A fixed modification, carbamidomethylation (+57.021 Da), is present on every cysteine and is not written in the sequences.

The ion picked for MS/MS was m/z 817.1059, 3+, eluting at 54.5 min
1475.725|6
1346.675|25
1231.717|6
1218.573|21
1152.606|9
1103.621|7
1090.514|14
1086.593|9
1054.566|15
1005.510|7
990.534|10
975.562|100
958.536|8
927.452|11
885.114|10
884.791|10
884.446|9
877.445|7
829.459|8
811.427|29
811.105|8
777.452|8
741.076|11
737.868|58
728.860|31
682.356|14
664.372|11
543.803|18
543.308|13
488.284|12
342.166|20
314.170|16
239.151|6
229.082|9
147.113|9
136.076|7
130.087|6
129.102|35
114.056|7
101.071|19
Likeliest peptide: (ac)-ADIQTERAYQKQPTIFQNKK, 99%
Modifications: acetylation on the N-terminus; Chemical formula: C108H173N31O34; Error: +8.1 ppm; Share of listed intensity explained: 84%; Source protein: Small ribosomal subunit protein uS17 (RPS11, P62280); Protein positions: 2-21; Organism: Homo sapiens; Neutral mass: 2448.296 Da; Order not fixed by the main ion series: T5-A8, P13-I15, F16-K19
Ion assignments: 101.071 -> Imm-Q | 114.056 -> b1 | 129.102 -> y1-H2O | 130.087 -> y1-NH3 | 136.076 -> Imm-Y | 147.113 -> y1 | 229.082 -> b2 | 314.170 -> a3 | 342.166 -> b3 | 488.284 -> y8++ | 543.308 -> y9-H2O++ | 543.803 -> y9-NH3++ | 664.372 -> y5 | 728.860 -> b12-H2O++ | 737.868 -> b12++ | 741.076 -> y18+++ | 811.427 -> prec-NH3+++ | 927.452 -> b8 | 958.536 -> y8-NH3 | 975.562 -> y8 | 990.534 -> y16++ | 1054.566 -> y17++ | 1086.593 -> y9-NH3 | 1090.514 -> b9 | 1103.621 -> y9 | 1218.573 -> b10 | 1231.717 -> y10 | 1346.675 -> b11

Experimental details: organism=Homo sapiens. Experimental condition: material: cells; extract: HLA class I bound peptides (immunoprecipitation); method: Q Exactive. Note that fragmentation was by HCD.